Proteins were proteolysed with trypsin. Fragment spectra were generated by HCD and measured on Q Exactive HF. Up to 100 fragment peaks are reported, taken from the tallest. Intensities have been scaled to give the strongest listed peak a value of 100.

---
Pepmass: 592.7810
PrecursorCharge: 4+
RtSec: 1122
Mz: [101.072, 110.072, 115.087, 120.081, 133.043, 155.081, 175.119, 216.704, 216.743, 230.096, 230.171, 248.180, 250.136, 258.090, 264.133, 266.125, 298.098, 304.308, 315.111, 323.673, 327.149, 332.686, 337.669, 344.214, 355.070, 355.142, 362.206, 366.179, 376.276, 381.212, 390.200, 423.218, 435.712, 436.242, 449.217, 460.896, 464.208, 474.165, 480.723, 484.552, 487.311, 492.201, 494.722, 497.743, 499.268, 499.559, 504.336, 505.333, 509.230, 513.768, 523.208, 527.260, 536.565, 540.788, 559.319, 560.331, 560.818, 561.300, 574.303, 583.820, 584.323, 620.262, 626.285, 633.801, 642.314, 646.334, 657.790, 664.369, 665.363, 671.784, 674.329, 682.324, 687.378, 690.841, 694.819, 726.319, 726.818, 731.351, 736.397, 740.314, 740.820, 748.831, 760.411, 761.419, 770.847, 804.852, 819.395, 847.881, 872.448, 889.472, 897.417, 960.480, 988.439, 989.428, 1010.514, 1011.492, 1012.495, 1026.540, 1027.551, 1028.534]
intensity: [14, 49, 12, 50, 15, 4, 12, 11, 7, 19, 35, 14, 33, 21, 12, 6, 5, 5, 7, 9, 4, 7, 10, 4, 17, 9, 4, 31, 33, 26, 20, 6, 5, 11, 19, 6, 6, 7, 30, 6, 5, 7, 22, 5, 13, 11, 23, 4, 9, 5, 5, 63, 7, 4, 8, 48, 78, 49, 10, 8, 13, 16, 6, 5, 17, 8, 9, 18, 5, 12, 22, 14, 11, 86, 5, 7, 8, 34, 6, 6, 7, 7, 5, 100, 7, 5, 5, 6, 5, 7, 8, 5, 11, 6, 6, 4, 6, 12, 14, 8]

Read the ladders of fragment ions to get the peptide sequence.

The precursor at m/z 592.7810, charge 4+, has a neutral mass of 2367.095 Da.

y series, reading in from the C-terminus, initial value water plus a proton (19.018):
y1 376.276: +357.258 = K(+229.16)
y2 504.336: +128.060 = Q
y3 664.369: +160.033 = C(+57.02)
y4 761.419: +97.050 = P
y5 889.472: +128.053 = Q
y6 1026.540: +137.068 = H
Last y ion to MH+: 1341.56 = an unread stretch

b ions in order from the N-terminus, measured from a proton (1.007):
b1 390.200: +389.193 = C(+57.02) with the terminal +229.16
b2 527.260: +137.060 = H
b3 674.329: +147.069 = F
b4 731.351: +57.022 = G
b6 988.439: +257.088 = a gap (could be C(+57.02) + P, or E + Q, in either order)

Given the precursor mass, the b ion at 988.439 and the y ion at 1026.540 break bonds that are 354.13 apart: an unread stretch

That gives (+229.16)-C(+57.02)HFG<gap 257.088><gap 354.13>HQPC(+57.02)QK(+229.16); these steps do not settle the rest.

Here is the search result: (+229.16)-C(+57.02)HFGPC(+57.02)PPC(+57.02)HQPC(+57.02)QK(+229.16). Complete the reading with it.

- PC(+57.02): calculated 257.083, observed 257.088
- PPC(+57.02): calculated 354.136, observed 354.13
Peptide mass: 2367.090 Da (calculated).

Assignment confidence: almost certain
Interpreted peaks: 376.276 y1, 504.336 y2, 664.369 y3, 332.686 y3²⁺, 761.419 y4, 381.212 y4²⁺, 889.472 y5, 1026.540 y6, 513.768 y6²⁺, 642.314 y8²⁺, 690.841 y9²⁺, 460.896 y9³⁺, 770.847 y10²⁺, 819.395 y11²⁺, 847.881 y12²⁺, 390.200 b1, 527.260 b2, 264.133 b2²⁺, 674.329 b3, 337.669 b3²⁺, 731.351 b4, 366.179 b4²⁺, 988.439 b6, 494.722 b6²⁺, 671.784 b9²⁺, 740.314 b10²⁺, 536.565 b11³⁺, 487.311 y2-NH3, 872.448 y5-NH3, 633.801 y8-NH3²⁺, 682.324 y9-NH3²⁺, 362.206 a1, 499.268 a2, 646.334 a3, 155.081 GP internal, 230.096 PC(+57.02)-CO internal, 258.090 PC(+57.02) internal, 266.125 HQ internal, 298.098 C(+57.02)H internal, 315.111 GPC(+57.02) internal, 355.142 PC(+57.02)P internal, 492.201 PPC(+57.02)H internal, 523.208 PC(+57.02)HQ internal, 620.262 PPC(+57.02)HQ internal, 101.072 imm(Q), 110.072 imm(H), 120.081 imm(F), 133.043 imm(C(cam)), 230.171 intact tag, 740.820 b10²⁺ M+1, 1027.551 y6 M+1